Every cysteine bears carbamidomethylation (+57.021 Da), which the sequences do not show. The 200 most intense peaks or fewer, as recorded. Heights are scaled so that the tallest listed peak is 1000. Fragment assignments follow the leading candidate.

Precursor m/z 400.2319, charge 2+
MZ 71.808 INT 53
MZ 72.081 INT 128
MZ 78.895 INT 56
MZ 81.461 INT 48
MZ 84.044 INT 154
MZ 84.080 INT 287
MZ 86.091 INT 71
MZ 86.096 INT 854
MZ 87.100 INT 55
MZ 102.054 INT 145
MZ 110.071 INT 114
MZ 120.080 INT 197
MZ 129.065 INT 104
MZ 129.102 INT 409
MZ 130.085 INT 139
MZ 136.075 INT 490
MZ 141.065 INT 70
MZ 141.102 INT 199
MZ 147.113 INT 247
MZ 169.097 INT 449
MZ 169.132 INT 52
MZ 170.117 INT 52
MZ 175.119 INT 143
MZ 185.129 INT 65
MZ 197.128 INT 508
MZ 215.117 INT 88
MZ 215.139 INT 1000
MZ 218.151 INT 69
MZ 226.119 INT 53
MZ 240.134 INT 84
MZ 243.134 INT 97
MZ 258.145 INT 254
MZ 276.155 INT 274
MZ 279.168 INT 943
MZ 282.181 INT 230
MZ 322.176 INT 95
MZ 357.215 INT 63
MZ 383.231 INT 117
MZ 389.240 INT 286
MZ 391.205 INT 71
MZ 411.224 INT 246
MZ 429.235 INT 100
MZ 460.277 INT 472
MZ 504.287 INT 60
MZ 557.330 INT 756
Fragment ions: immonium E-H2O (84.04); immonium K-NH3 (84.08); immonium L/I (86.10); immonium L/I 13C (87.10); a1 (102.05); y1-H2O (129.10); y1-NH3 (130.09); int. PA-CO (141.10); y1 (147.11); int. PA (169.10); int. AI (185.13); a2 (215.14); b2 (243.13); y2-H2O (258.15); y2 (276.16); y5 2+ (279.17); int. LPA (282.18); b3-H2O (322.18); a4 (383.23); y3 (389.24); b4 (411.22); y4 (460.28); y5 (557.33)
Best hit: ELPAIEK (confidence 99%)
PTMs: none; Molecular formula: C36H62N8O12; Calculated mass: 798.4487 Da; Error: +0.7 ppm; Matched intensity: 74%; Bonds covered: 5 of 6; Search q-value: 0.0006; Source protein: Myb family DNA-binding domain-containing protein (TGME49_275480, S8GDA5); Residues whose order the peaks leave open: E1-L2

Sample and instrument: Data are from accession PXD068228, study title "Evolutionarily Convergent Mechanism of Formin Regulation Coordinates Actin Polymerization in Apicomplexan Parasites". The origin of the sample is Toxoplasma gondii ME49. The sample: strain: ME49; extract: in-gel tryptic digest. The proteins underwent trypsin digestion. Data acquired on Orbitrap Eclipse.